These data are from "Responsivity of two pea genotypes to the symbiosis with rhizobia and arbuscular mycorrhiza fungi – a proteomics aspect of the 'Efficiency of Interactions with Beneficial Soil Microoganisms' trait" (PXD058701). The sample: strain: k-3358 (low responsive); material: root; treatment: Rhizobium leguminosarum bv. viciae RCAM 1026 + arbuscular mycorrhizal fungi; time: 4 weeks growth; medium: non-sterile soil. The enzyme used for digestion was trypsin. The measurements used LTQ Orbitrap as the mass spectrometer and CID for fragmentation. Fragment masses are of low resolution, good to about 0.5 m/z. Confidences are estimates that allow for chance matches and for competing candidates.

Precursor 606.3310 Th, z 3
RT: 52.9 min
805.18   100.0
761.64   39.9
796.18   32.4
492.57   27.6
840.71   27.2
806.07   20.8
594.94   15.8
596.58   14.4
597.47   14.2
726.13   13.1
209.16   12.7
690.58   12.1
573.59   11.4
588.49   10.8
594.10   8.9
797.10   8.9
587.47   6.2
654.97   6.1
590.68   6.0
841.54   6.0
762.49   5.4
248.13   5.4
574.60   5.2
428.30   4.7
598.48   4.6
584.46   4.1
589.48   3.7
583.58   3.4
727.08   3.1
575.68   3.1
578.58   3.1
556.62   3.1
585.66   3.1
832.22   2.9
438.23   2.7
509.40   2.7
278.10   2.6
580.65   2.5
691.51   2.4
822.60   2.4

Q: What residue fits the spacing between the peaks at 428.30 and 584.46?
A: The gap comes to 156.16. The residue that fits is arginine (R), residue mass 156.10.

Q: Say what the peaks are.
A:
  428.30 y4
  584.46 y5 +R
  492.57 y9 2+
  654.97 y12 2+ +VPE
  690.58 y13 2+ +A
  726.13 y14 2+ +A
  761.64 y15 2+ +A
  805.18 y16 2+ +S
  840.71 y17 2+ +A
  209.16 b2 +HA
  438.23 b5 +SAA
  596.58 y11-H2O 2+
  796.18 y16-H2O 2+
  278.10 b3-H2O

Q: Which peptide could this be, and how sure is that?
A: HASAAAVPESSKPRPGVR
How sure: very strong, 99%

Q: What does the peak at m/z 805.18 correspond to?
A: Peak m/z 805.18 -> y16 2+: the last 16 residues (SAAAVPESSKPRPGVR), charge 2+.

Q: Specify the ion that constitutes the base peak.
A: m/z 805.18 is due to y16 2+, that is, the last 16 residues (SAAAVPESSKPRPGVR), charge 2+.

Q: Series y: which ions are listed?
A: y4, y5, y9, y12, y13, y14, y15, y16 and y17.

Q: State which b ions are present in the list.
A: b2 and b5.